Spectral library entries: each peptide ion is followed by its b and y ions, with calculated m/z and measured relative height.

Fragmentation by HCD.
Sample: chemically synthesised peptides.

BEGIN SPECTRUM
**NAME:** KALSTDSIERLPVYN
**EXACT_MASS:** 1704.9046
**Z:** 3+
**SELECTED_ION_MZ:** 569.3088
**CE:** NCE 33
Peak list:
133.061 = 100 [y1]
200.139 = 5 [b2]
296.124 = 34 [y2]
313.223 = 6 [b3]
400.255 = 2 [b4]
492.245 = 3 [y4]
551.299 = 17 [b10++]
607.841 = 24 [b11++]
616.330 = 5 [b6]
656.367 = 20 [b12++]
703.362 = 5 [b7]
705.901 = 41 [b13++]
761.430 = 1 [y6]
787.433 = 8 [b14++]
816.446 = 1 [b8]
890.473 = 3 [y7]
END SPECTRUM

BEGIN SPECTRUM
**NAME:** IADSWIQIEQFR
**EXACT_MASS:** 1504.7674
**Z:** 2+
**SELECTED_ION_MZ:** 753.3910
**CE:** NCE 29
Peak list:
175.119 = 4 [y1]
185.128 = 26 [b2]
300.155 = 18 [b3]
322.187 = 12 [y2]
387.187 = 16 [b4]
450.246 = 16 [y3]
573.267 = 14 [b5]
579.289 = 36 [y4]
686.351 = 10 [b6]
692.373 = 40 [y5]
696.849 = 12 [y11++]
820.431 = 100 [y6]
933.515 = 82 [y7]
1119.595 = 28 [y8]
1206.627 = 16 [y9]
1321.654 = 28 [y10]
1392.691 = 10 [y11]
END SPECTRUM

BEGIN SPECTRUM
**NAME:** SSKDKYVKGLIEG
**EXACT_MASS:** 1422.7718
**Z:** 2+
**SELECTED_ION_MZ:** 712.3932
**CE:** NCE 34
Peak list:
175.071 = 22 [b2]
205.082 = 41 [y2]
303.166 = 19 [b3]
318.166 = 31 [y3]
418.193 = 71 [b4]
468.761 = 14 [b8++]
488.271 = 20 [y5]
497.272 = 41 [b9++]
546.288 = 34 [b5]
553.814 = 100 [b10++]
610.356 = 83 [b11++]
616.366 = 54 [y6]
625.361 = 20 [y11++]
674.877 = 14 [b12++]
709.352 = 44 [b6]
715.435 = 25 [y7]
808.420 = 66 [b7]
878.498 = 31 [y8]
936.515 = 20 [b8]
993.536 = 22 [b9]
1006.593 = 32 [y9]
1106.620 = 51 [b10]
1121.620 = 27 [y10]
END SPECTRUM

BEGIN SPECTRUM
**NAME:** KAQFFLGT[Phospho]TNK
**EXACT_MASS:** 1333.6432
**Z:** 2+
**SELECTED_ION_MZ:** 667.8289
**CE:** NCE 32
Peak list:
147.113 = 100 [y1]
200.139 = 79 [b2]
261.156 = 79 [y2]
328.198 = 39 [b3]
362.203 = 36 [y3]
475.266 = 50 [b4]
622.335 = 54 [b5]
735.419 = 71 [b6]
860.391 = 50 [y7]
END SPECTRUM